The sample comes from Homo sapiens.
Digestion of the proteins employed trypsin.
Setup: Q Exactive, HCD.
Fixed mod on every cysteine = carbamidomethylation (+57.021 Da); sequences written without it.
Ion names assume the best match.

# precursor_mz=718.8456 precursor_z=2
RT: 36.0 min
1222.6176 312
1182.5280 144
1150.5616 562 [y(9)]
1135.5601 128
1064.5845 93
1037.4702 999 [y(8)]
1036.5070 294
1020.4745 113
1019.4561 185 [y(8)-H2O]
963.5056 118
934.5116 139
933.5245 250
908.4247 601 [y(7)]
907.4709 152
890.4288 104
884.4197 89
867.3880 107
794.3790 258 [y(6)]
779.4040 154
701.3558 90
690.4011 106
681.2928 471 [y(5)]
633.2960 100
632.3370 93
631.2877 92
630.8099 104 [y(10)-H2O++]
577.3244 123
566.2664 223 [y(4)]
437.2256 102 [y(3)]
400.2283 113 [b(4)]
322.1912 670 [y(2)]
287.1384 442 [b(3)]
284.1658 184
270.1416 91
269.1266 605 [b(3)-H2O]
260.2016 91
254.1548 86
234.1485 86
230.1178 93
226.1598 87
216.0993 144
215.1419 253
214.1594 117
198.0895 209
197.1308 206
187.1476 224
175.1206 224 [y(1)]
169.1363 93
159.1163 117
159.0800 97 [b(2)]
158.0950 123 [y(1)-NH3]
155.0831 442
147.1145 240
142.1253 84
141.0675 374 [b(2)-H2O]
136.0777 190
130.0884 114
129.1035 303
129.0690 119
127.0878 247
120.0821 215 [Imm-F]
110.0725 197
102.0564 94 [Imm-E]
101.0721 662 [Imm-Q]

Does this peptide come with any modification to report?
No, none.

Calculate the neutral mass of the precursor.
Neutral mass: 1435.677 Da; formula: (m/z − 1.00728) × 2.

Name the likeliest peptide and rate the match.
GTQIENIDEDFR (prob. 0.99)